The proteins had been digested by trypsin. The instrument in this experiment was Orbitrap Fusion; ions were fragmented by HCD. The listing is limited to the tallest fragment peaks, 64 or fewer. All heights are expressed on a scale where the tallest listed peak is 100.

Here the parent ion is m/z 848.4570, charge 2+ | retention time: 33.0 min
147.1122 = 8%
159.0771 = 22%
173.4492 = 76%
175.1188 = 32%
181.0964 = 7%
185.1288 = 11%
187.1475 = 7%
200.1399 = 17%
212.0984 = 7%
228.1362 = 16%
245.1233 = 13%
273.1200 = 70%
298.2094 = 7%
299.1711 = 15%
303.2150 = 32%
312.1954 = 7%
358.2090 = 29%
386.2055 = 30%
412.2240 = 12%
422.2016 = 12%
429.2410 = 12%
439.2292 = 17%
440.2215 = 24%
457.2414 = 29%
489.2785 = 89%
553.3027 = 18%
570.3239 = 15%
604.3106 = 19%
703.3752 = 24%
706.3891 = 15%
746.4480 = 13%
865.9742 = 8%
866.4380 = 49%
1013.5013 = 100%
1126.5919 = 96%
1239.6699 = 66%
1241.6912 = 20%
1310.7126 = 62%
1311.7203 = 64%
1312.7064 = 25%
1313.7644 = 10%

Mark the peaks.
159.0771: b2; 175.1188: y1; 185.1288: int. IA; 200.1399: int. NI-CO; 228.1362: int. NI; 245.1233: a3; 273.1200: b3; 299.1711: int. ANI; 303.2150: y2; 358.2090: a4; 386.2055: b4; 439.2292: b5-H2O; 457.2414: b5; 489.2785: y4; 553.3027: b6-NH3; 570.3239: b6; 604.3106: y5; 703.3752: y6; 866.4380: y7; 1013.5013: y8; 1126.5919: y9; 1239.6699: y10; 1310.7126: y11; 1311.7203: y11 M+1

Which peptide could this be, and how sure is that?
{"SANIALLFYVDGEKR": 0.99}